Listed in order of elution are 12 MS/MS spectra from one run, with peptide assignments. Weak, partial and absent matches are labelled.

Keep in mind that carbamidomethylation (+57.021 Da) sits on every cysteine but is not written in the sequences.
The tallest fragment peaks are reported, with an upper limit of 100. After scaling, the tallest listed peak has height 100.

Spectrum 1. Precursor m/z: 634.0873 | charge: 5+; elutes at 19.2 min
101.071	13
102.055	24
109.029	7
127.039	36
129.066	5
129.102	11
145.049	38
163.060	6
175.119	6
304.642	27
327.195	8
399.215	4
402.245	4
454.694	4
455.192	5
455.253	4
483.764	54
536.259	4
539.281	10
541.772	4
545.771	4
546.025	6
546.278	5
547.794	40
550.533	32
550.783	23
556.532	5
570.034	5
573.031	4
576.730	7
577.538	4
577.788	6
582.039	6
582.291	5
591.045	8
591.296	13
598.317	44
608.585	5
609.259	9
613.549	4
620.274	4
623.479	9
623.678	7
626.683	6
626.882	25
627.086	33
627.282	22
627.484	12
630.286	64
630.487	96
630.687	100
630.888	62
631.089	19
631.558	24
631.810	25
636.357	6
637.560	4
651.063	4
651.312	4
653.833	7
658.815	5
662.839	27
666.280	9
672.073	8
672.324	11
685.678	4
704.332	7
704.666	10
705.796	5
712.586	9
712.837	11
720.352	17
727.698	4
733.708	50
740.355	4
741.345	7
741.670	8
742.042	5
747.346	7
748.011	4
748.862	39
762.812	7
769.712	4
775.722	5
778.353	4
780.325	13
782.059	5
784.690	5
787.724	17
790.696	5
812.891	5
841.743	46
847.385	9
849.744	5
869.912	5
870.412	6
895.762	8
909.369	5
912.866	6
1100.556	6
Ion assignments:
175.119: y1 +R
327.195: y5 2+
455.253: y7 2+ +QQ
483.764: y8 2+ +G
547.794: y9 2+ +Q
598.317: y10 2+ +T
399.215: y10 3+
662.839: y11 2+ +E
720.352: y12 2+ +D
748.862: y13 2+ +G
812.891: y14 2+ +Q
869.912: y15 2+ +N
704.332: y18 3+ +DKE
747.346: y19 3+ +E
847.385: y22 3+ +GNE
636.357: y5-NH3
539.281: y9-NH3 2+
653.833: y11-H2O 2+
740.355: y13-NH3 2+
609.259: b5-H2O
666.280: b6-H2O
780.325: b7-H2O
909.369: b8-H2O
455.192: b8-H2O 2+
705.796: b12-H2O 2+
762.812: b13-H2O 2+
912.866: b16-H2O 2+
102.055: a1
630.487: parent-H2O 5+
101.071: Imm-Q
630.687: parent-H2O 5+ M+1
630.888: parent-H2O 5+ M+2
631.089: parent-H2O 5+ M+3
704.666: y18 3+ M+1
870.412: y15 2+ M+1
Possible identities:
1. Q[Deamidated]PREDGNEEDKENQGDETQGQQPPQRR, good
2. QPREDGN[Deamidated]EEDKENQGDETQGQQPPQRR, speculative

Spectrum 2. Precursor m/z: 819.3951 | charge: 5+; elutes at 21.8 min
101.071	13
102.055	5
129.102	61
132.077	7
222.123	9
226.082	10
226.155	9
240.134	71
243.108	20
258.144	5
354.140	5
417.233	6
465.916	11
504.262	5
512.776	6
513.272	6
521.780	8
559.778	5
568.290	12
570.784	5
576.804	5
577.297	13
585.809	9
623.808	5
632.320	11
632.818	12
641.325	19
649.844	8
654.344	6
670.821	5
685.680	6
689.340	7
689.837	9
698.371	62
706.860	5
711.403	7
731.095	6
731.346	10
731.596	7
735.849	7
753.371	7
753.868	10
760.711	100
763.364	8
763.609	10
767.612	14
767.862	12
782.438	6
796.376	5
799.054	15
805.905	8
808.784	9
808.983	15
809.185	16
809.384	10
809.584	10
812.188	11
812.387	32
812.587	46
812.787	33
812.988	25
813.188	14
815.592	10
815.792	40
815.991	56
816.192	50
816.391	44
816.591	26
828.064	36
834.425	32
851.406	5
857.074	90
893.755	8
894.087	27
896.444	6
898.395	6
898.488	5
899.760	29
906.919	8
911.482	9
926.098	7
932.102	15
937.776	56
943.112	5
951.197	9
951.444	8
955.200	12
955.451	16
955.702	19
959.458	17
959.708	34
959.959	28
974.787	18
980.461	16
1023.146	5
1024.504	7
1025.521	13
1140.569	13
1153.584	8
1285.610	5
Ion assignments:
417.233: y7 2+
649.844: y12 2+
698.371: y13 2+ +P
465.916: y13 3+
834.425: y16 2+ +GSQ
1140.569: y21 2+
760.711: y21 3+
799.054: y22 3+ +D
937.776: y26 3+
980.461: y27 3+ +Q
1023.146: y28 3+ +Q
258.144: b2 +EK
711.403: b6
782.438: b7 +A
911.482: b8 +E
1025.521: b9 +N
513.272: b9 2+
1153.584: b10 +Q
577.297: b10 2+
641.325: b11 2+ +Q
906.919: b16 2+
955.451: b17 2+ +P
932.102: b25 3+
240.134: b2-H2O
504.262: b9-H2O 2+
568.290: b10-H2O 2+
632.320: b11-H2O 2+
632.818: b11-NH3 2+
689.340: b12-H2O 2+
689.837: b12-NH3 2+
753.371: b13-H2O 2+
753.868: b13-NH3 2+
102.055: a1
815.592: parent-H2O 5+
815.792: parent-NH3 5+
226.155: internal-KP
243.108: internal-NQ
654.344: internal-PKEVAE
101.071: Imm-Q
815.991: parent-NH3 5+ M+1
816.192: parent-NH3 5+ M+2
816.391: parent-NH3 5+ M+3
Possible identities:
1. EKPKEVAENQQNQSSDPEEEKGSQPPPAAESQSSLRR selected as M+1, good

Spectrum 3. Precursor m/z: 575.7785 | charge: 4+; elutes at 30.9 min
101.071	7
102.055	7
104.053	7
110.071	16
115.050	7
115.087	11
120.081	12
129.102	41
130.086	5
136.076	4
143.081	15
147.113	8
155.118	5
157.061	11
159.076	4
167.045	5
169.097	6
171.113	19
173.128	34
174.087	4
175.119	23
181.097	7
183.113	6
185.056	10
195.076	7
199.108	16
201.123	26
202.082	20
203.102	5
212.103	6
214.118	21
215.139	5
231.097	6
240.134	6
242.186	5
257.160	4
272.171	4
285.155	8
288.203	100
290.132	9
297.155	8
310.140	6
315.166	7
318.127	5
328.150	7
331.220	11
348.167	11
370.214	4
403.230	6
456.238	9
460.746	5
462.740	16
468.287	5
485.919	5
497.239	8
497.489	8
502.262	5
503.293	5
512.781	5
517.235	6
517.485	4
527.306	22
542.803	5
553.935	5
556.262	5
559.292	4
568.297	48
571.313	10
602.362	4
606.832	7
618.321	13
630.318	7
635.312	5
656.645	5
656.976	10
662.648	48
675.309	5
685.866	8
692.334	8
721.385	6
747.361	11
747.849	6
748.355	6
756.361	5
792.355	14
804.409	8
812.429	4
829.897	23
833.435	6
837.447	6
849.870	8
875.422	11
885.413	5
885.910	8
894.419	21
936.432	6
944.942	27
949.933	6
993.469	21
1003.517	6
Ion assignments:
175.119: y1 +R
288.203: y2 +L
403.230: y3 +D
618.321: y5 +SQ
747.361: y6 +E
875.422: y7 +Q
1003.517: y8 +K
502.262: y8 2+
635.312: y10 2+ +HE
692.334: y11 2+ +N
756.361: y12 2+ +Q
829.897: y13 2+ +F
894.419: y14 2+ +E
944.942: y15 2+ +T
993.469: y16 2+ +P
662.648: y16 3+
497.239: y16 4+
201.123: b2 +IS
315.166: b3 +N
885.413: b15 2+
747.849: y12-NH3 2+
885.910: y14-NH3 2+
936.432: y15-NH3 2+
183.113: b2-H2O
297.155: b3-H2O
173.128: a2
171.113: internal-PT-CO
174.087: internal-SN-CO
181.097: internal-PT-H2O
199.108: internal-PT
202.082: internal-SN
203.102: internal-TE-CO
212.103: internal-NP
231.097: internal-TE
257.160: internal-KQ
310.140: internal-PTE-H2O
328.150: internal-PTE
101.071: Imm-Q
102.055: Imm-E
110.071: Imm-H
120.081: Imm-F
497.489: y16 4+ M+1
748.355: y12-NH3 2+ M+1
Possible identities:
1. ISNPTEFQNHEKQESQDLR, firm

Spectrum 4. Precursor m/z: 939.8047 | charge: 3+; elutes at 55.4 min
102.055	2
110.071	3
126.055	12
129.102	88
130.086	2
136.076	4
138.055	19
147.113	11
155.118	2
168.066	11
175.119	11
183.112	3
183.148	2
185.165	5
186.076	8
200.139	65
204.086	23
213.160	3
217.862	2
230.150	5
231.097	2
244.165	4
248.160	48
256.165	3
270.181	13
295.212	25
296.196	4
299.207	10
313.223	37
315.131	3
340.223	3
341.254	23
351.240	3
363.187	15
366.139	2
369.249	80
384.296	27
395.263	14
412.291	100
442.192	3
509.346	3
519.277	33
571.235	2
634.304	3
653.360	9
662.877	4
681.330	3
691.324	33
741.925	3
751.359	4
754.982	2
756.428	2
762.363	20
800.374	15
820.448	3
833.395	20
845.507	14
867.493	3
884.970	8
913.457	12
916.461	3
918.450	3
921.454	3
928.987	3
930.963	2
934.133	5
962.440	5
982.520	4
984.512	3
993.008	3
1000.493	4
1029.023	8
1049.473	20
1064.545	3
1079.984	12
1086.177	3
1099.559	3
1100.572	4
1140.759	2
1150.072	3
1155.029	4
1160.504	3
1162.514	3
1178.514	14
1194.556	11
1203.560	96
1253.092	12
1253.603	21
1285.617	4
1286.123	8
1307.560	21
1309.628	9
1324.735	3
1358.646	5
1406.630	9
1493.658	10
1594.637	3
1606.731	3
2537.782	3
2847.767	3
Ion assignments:
147.113: y1 +K
248.160: y2 +T
363.187: y3 +D
519.277: y5 +GV
634.304: y6 +D
691.324: y7 +G
762.363: y8 +A
833.395: y9 +A
962.440: y10 +E
1049.473: y11 +S
1178.514: y12 +E
1307.560: y13 +E
1406.630: y14 +V
1493.658: y15 +S
1606.731: y16 +L
918.450: y18 2+ +TK
1155.029: y22 2+
1203.560: y23 2+ +P
1253.092: y24 2+ +V
1309.628: y25 2+ +L
200.139: b2 +AK
313.223: b3 +L
412.291: b4 +V
509.346: b5 +P
982.520: b9
1324.735: b12 +TKL
662.877: b12 2+
820.448: b15 2+ +SVE
884.970: b16 2+ +E
993.008: b18 2+ +SE
1150.072: b22 2+
1285.617: b25 2+ +GVD
129.102: y1-H2O
130.086: y1-NH3
230.150: y2-H2O
1160.504: y12-H2O
1194.556: y23-H2O 2+
183.112: b2-NH3
295.212: b3-H2O
296.196: b3-NH3
395.263: b4-NH3
384.296: a4
934.133: parent-NH3 3+
185.165: internal-LV-CO
213.160: internal-LV
231.097: internal-ET
315.131: internal-AAGD
341.254: internal-KLV
442.192: internal-PSQE
571.235: internal-PSQEE
102.055: Imm-E
1253.603: y24 2+ M+1
1286.123: b25 2+ M+1
Possible identities:
1. AKLVPSQEETKLSVEESEAAGDGVDTK, firm

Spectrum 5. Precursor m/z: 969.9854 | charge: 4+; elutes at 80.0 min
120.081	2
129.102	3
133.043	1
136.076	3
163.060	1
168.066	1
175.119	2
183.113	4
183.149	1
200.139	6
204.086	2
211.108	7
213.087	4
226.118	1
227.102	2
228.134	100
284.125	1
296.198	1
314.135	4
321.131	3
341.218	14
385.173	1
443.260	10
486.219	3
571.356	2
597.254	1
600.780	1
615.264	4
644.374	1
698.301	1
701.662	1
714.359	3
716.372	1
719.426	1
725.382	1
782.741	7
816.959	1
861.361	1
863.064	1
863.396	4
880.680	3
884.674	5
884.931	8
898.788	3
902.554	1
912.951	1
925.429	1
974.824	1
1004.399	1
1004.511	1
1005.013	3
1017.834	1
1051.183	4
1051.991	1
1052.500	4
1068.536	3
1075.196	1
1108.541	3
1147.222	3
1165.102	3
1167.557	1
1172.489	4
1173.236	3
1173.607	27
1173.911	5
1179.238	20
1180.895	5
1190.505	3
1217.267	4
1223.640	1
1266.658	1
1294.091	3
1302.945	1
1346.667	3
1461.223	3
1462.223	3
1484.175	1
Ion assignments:
443.260: y4
571.356: y5 +K
644.374: y11 2+
1004.511: y17 2+
1068.536: y18 2+ +Q
1173.607: y20 2+ +PI
782.741: y20 3+
1266.658: y22 2+ +SV
1346.667: y23 2+ +C
1461.223: y25 2+ +TQ
1051.183: y27 3+ +TE
1108.541: y29 3+ +TA
1179.238: y31 3+ +PD
884.674: y31 4+
912.951: y32 4+ +I
228.134: b2 +LN
341.218: b3 +I
725.382: b7
129.102: y1-H2O
1165.102: y20-NH3 2+
211.108: b2-NH3
1167.557: b11-NH3
200.139: a2
213.087: internal-PD
226.118: internal-PQ
314.135: internal-PDT
385.173: internal-PDTA
486.219: internal-PDTAT
615.264: internal-PDTATE
120.081: Imm-F
133.043: Imm-C(cam)
884.931: y31 4+ M+1
1005.013: y17 2+ M+1
Possible identities:
1. LNIPDTATETQCSVPIQCTDKTDKQEALFKPQAK selected as M+1, good

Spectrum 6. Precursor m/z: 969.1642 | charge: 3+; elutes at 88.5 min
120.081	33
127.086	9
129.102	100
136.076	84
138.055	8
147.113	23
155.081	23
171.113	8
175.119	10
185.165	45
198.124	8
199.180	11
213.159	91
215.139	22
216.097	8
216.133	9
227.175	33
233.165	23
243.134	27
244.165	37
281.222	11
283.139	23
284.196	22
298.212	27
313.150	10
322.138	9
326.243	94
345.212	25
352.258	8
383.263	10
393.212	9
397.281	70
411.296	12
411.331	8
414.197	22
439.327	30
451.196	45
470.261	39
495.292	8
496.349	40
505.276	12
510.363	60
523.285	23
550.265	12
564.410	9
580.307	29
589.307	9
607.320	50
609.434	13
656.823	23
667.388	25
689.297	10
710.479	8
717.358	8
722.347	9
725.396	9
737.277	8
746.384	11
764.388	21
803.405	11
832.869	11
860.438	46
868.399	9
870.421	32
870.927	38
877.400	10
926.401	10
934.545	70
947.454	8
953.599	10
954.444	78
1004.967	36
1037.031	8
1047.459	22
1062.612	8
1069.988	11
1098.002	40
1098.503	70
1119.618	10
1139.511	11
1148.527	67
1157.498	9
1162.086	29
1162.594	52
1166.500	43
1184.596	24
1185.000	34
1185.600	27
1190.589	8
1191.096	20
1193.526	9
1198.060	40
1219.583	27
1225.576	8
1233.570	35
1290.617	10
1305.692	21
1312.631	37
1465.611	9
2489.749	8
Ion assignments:
147.113: y1 +K
244.165: y2 +P
470.261: y4 +PE
607.320: y5 +H
722.347: y6 +D
1219.583: y11
954.444: y18 2+
1004.967: y19 2+ +T
1098.002: y21 2+ +GE
1148.527: y22 2+ +T
1198.060: y23 2+ +V
1233.570: y24 2+ +A
213.159: b2 +VI
326.243: b3 +L
439.327: b4 +L
510.363: b5 +A
609.434: b6 +V
710.479: b7 +T
129.102: y1-H2O
589.307: y5-H2O
868.399: y16-H2O 2+
1139.511: y22-H2O 2+
185.165: a2
411.331: a4
284.196: internal-LAV
298.212: internal-LLA
313.150: internal-TPGG
397.281: internal-LLAV
411.296: internal-ILLA
1098.503: y21 2+ M+1
Possible identities:
1. VILLAVTGETPGGPNEHPATLDDHPEPK selected as M+1, good

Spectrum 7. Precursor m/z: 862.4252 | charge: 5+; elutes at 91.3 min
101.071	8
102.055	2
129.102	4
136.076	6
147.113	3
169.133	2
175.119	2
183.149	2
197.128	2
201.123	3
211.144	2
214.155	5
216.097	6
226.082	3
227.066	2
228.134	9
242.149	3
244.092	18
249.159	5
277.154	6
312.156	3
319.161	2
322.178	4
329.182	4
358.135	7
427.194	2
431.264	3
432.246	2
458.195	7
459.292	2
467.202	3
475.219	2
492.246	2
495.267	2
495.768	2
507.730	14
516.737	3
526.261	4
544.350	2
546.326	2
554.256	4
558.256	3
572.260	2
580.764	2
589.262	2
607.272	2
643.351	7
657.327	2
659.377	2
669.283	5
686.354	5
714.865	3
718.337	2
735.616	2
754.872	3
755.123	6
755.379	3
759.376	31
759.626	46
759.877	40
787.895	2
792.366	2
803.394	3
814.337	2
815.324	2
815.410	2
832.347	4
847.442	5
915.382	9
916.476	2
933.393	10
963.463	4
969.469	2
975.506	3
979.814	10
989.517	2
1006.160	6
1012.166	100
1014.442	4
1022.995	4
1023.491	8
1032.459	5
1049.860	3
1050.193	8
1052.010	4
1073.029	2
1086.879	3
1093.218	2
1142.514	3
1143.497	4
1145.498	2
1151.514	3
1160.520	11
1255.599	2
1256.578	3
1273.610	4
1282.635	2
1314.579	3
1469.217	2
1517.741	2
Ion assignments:
147.113: y1 +K
459.292: y4 +PSK
546.326: y5 +S
989.517: y9
495.267: y9 2+
1052.010: y18 2+
1469.217: y26 2+
979.814: y26 3+
1517.741: y27 2+ +P
1012.166: y27 3+
1049.860: y28 3+ +I
244.092: b2 +NE
358.135: b3 +N
554.256: b5 +PV
669.283: b6 +D
832.347: b7 +Y
933.393: b8 +T
1032.459: b9 +V
1160.520: b10 +Q
1273.610: b11 +I
129.102: y1-H2O
226.082: b2-H2O
227.066: b2-NH3
814.337: b7-H2O
815.324: b7-NH3
915.382: b8-H2O
1014.442: b9-H2O
1142.514: b10-H2O
1143.497: b10-NH3
1255.599: b11-H2O
1256.578: b11-NH3
216.097: a2
526.261: a5
169.133: internal-PV-CO
183.149: internal-IP-CO
197.128: internal-PV
201.123: internal-TV
211.144: internal-IP
214.155: internal-QI-CO
228.134: internal-VQ
242.149: internal-QI
312.156: internal-PVD
329.182: internal-TVQ
475.219: internal-PVDY
492.246: internal-YTVQ
101.071: Imm-Q
102.055: Imm-E
136.076: Imm-Y
495.768: y9 2+ M+1
1050.193: y28 3+ M+1
Possible identities:
1. NENPVDYTVQIPPSTTYAITPMKRPMEEDGEEKSPSKK selected as M+1, good

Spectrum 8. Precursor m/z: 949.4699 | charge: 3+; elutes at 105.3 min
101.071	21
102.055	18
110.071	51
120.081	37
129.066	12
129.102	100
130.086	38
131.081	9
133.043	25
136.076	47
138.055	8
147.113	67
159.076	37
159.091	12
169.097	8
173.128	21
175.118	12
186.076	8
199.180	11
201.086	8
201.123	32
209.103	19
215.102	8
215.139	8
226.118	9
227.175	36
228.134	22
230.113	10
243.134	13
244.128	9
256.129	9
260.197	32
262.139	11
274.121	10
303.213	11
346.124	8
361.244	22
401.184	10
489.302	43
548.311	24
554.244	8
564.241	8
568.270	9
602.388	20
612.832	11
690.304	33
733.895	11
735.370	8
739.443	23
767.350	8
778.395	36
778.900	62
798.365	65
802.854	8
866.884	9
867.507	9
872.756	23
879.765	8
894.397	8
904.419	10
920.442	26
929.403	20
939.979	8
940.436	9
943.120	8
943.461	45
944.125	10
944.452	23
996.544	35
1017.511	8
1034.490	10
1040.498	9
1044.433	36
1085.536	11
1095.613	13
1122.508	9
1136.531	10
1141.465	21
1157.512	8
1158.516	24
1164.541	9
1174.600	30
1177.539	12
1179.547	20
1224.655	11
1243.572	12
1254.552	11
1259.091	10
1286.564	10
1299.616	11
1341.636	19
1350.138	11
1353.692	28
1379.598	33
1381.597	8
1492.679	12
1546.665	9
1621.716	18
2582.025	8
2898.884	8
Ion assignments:
147.113: y1 +K
260.197: y2 +I
361.244: y3 +T
489.302: y4 +Q
602.388: y5 +I
739.443: y6 +H
867.507: y7 +Q
996.544: y8 +E
1095.613: y9 +V
548.311: y9 2+
1224.655: y10 +E
612.832: y10 2+
1353.692: y11 +E
733.895: y12 2+ +I
159.076: b2 +SA
230.113: b3 +A
920.442: b8
1034.490: b9 +N
568.270: b10 2+ +T
1379.598: b12 +ED
690.304: b12 2+
1492.679: b13 +I
1621.716: b14 +E
1122.508: b19 2+
1350.138: b23 2+
129.102: y1-H2O
130.086: y1-NH3
802.854: b14-NH3 2+
866.884: b15-H2O 2+
1341.636: b23-NH3 2+
131.081: a2
943.120: parent-H2O 3+
943.461: parent-NH3 3+
215.139: internal-TI
243.134: internal-LE
346.124: internal-TED
101.071: Imm-Q
102.055: Imm-E
110.071: Imm-H
136.076: Imm-Y
Possible identities:
1. SAAYERLENTEDIEEVEQHIQTIK selected as M+1, good

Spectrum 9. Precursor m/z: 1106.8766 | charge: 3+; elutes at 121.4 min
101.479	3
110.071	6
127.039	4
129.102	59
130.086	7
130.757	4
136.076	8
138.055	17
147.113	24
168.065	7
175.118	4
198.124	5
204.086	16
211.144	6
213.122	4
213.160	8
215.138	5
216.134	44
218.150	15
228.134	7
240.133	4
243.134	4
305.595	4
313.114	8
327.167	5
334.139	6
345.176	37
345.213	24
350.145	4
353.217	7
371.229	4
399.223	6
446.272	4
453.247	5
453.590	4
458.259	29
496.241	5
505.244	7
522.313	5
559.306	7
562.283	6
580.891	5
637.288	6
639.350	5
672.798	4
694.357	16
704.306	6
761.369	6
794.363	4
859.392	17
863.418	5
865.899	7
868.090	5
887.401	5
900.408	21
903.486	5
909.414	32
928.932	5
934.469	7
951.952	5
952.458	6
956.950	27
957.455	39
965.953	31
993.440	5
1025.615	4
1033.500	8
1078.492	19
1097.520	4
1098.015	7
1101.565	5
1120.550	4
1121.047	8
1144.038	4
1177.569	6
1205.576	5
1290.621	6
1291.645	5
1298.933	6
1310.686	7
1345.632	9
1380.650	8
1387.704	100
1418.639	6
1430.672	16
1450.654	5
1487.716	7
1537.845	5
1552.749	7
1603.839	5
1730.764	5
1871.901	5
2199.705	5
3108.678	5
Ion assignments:
147.113: y1 +K
345.213: y3 +PT
505.244: y4 +C
863.418: y7 +NIM
496.241: y8 2+ +Q
1078.492: y9 +S
1177.569: y10 +V
1387.704: y12 +PL
694.357: y12 2+
934.469: y16 2+
1430.672: y25 2+
216.134: b2 +SK
345.176: b3 +E
458.259: b4 +I
559.306: b5 +T
761.369: b7 +SD
993.440: b9 +TM
1450.654: b13
794.363: b14 2+ +H
909.414: b16 2+ +ET
965.953: b17 2+ +I
1120.550: b20 2+ +PLV
129.102: y1-H2O
130.086: y1-NH3
198.124: b2-H2O
327.167: b3-H2O
900.408: b16-H2O 2+
956.950: b17-H2O 2+
957.455: b17-NH3 2+
211.144: internal-IP
213.160: internal-LV
215.138: internal-IT
228.134: internal-NI
243.134: internal-EI
353.217: internal-KEI-H2O
371.229: internal-KEI
110.071: Imm-H
1121.047: b20 2+ M+1
Possible identities:
1. SKEITSDTMEQSIHETIPLVSQNIMCPTK selected as M+1, good

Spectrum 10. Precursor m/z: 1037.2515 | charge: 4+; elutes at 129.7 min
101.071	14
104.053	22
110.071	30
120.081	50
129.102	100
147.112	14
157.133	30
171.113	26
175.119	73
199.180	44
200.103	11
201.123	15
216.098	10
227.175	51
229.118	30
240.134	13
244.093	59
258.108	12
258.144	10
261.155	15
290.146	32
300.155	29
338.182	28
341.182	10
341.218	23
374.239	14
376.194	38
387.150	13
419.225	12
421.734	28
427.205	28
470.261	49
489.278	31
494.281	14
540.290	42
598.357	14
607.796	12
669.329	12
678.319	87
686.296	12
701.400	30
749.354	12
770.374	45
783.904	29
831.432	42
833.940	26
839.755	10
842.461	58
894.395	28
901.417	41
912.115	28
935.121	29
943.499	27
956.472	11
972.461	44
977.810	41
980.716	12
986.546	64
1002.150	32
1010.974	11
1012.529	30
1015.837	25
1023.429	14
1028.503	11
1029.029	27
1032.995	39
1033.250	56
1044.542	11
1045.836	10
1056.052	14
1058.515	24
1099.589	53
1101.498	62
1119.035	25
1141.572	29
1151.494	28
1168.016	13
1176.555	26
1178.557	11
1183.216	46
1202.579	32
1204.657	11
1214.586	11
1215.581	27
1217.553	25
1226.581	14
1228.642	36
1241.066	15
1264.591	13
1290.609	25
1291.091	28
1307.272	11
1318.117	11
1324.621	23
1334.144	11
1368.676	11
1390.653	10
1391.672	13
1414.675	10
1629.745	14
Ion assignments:
175.119: y1 +R
290.146: y2 +D
427.205: y3 +H
540.290: y4 +L
669.329: y5 +E
770.374: y6 +T
901.417: y7 +M
972.461: y8 +A
1101.498: y9 +E
1214.586: y10 +L
607.796: y10 2+
1629.745: y14
1119.035: y19 2+
1176.555: y20 2+ +D
1241.066: y21 2+ +E
1290.609: y22 2+ +V
1307.272: y34 3+
227.175: b2 +IL
341.218: b3 +N
470.261: b4 +E
598.357: b5 +K
1012.529: b9
1141.572: b10 +E
783.904: b14 2+
1202.579: b21 2+
839.755: b22 3+ +I
1015.837: b27 3+
1324.621: b35 3+
1168.016: y20-NH3 2+
199.180: a2
1032.995: parent-NH3 4+
300.155: internal-PTT
101.071: Imm-Q
104.053: Imm-M
110.071: Imm-H
1033.250: parent-NH3 4+ M+1
Possible identities:
1. ILNEKPTTDEPEKAVEDIN[Deamidated]EHITDAQLEAMTELHDR, good

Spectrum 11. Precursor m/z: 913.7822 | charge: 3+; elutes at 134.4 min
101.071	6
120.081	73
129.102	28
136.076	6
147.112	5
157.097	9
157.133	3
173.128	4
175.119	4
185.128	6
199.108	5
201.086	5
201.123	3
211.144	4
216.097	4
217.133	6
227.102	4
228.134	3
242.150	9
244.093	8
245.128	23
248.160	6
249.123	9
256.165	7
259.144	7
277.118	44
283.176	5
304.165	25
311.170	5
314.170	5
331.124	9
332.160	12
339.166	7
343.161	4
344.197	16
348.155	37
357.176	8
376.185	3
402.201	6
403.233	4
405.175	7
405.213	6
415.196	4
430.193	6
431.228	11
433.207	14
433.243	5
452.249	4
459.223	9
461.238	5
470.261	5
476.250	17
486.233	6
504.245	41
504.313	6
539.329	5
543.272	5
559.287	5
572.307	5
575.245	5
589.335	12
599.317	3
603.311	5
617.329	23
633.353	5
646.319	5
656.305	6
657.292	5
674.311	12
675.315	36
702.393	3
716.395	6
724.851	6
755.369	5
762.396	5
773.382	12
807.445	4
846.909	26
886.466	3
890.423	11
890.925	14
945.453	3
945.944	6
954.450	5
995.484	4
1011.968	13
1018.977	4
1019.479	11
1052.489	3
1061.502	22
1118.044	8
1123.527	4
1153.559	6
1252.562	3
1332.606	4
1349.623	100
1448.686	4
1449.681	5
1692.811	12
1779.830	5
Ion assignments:
147.112: y1 +K
248.160: y2 +T
504.313: y4 +QK
633.353: y5 +E
762.396: y6 +E
1123.527: y9 +ETM
1252.562: y10 +E
1349.623: y11 +P
675.315: y11 2+
1448.686: y12 +V
724.851: y12 2+
1692.811: y14 +PF
846.909: y14 2+
1779.830: y15 +S
890.423: y15 2+
954.450: y16 2+ +Q
1011.968: y17 2+ +D
1061.502: y18 2+ +V
1118.044: y19 2+ +I
1153.559: y20 2+ +A
157.097: b2 +GV
304.165: b3 +F
433.207: b4 +E
504.245: b5 +A
617.329: b6 +I
716.395: b7 +V
1332.606: y11-NH3
945.453: y16-H2O 2+
945.944: y16-NH3 2+
1052.489: y18-H2O 2+
415.196: b4-H2O
486.233: b5-H2O
599.317: b6-H2O
129.102: a2
405.213: a4
476.250: a5
589.335: a6
157.133: internal-AI-CO
185.128: internal-AI
199.108: internal-PE-CO
201.086: internal-EA
216.097: internal-QS
217.133: internal-PF-CO
227.102: internal-PE
244.093: internal-DQ
245.128: internal-PF
249.123: internal-FE-CO
277.118: internal-FE
314.170: internal-EAI
331.124: internal-DQS
332.160: internal-SPF
343.161: internal-VDQ
344.197: internal-PFV
348.155: internal-FEA
376.185: internal-VFE
430.193: internal-VDQS
431.228: internal-SPFV
461.238: internal-FEAI
101.071: Imm-Q
120.081: Imm-F
890.925: y15 2+ M+1
1449.681: y12 M+1
Possible identities:
1. GVFEAIVDQSPFVPEETMEEQKTK selected as M+1, good

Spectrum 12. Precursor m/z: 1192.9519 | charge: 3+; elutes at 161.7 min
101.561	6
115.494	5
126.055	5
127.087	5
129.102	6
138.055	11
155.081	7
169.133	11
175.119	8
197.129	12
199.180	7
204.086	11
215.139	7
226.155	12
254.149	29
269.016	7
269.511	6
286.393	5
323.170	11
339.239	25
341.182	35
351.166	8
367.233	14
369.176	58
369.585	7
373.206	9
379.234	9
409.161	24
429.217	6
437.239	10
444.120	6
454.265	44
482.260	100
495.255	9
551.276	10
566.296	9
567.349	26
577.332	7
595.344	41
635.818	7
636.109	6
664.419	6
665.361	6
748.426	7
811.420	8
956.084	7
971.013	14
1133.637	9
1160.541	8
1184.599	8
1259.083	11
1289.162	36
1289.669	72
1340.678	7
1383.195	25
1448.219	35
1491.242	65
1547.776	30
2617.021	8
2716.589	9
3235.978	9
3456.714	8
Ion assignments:
566.296: y5
665.361: y6 +V
1133.637: y10
1289.162: y24 2+
1383.195: y26 2+ +ST
1491.242: y28 2+ +SE
1547.776: y29 2+ +I
482.260: b5
595.344: b6 +I
811.420: b8 +SE
129.102: y1-H2O
577.332: b6-H2O
454.265: a5
567.349: a6
254.149: internal-GPV
367.233: internal-GPVI
369.176: internal-DGPV
1289.669: y24 2+ M+1
Possible identities:
1. IDGPVISESTPIAETIMASSNESLVVNRVTGNFK selected as M+1, tentative

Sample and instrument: Organism(s): Homo sapiens. Experimental condition: method: strong cation exchange fractionation; extract: strong cation exchange peptide fraction; fraction: SCX fraction 5. The enzyme used for digestion was trypsin. Note that fragmentation was by HCD.